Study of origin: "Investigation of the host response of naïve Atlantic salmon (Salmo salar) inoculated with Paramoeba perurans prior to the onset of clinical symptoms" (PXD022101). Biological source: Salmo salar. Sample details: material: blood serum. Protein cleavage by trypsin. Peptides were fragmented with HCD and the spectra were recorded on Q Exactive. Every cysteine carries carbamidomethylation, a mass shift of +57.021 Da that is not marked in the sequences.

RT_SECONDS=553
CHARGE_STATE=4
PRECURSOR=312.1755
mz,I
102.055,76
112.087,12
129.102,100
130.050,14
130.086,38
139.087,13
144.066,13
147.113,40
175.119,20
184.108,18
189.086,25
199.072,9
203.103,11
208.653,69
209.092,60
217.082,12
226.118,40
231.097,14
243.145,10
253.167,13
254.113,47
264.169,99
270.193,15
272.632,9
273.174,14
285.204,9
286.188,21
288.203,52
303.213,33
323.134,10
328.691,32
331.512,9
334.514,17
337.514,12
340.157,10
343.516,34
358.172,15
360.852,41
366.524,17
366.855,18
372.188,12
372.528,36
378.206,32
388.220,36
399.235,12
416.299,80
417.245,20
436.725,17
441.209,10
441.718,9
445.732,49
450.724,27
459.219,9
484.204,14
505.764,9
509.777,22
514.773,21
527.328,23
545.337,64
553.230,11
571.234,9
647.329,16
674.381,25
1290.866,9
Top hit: LNKDTEEIRK
Match probability: 0.99
Could also be: none close
Mods: none
Formula: C52H92N16O19
Error: +0.3 ppm
Protein match: Apolipoprotein Eb (LOC106605689, A0A1S3RXT3)
Taxon: Salmo salar
Assignments: 129.102 y1-H2O, 264.169 y4-H2O²⁺, 416.299 y3, 102.055 immonium E, 208.653 y3²⁺, 545.337 y4, 445.732 y7²⁺, 147.113 y1, 130.086 y1-NH3, 388.220 y6²⁺, 303.213 y2, 378.206 y9³⁺, 328.691 y5-H2O²⁺, 189.086 internal DT-CO, 674.381 y5, 527.328 y4-H2O, 509.777 y8²⁺, 286.188 y2-NH3, 436.725 y7-H2O²⁺, 358.172 internal NKD, 270.193 internal IR, 231.097 internal TE, 273.174 y4²⁺, 399.235 internal EIR, 112.087 immonium R-NH3, 217.082 internal DT, 203.103 internal TE-CO, 243.145 internal NK, 199.072 internal DT-H2O, 459.219 internal NKDT, 285.204 y2-H2O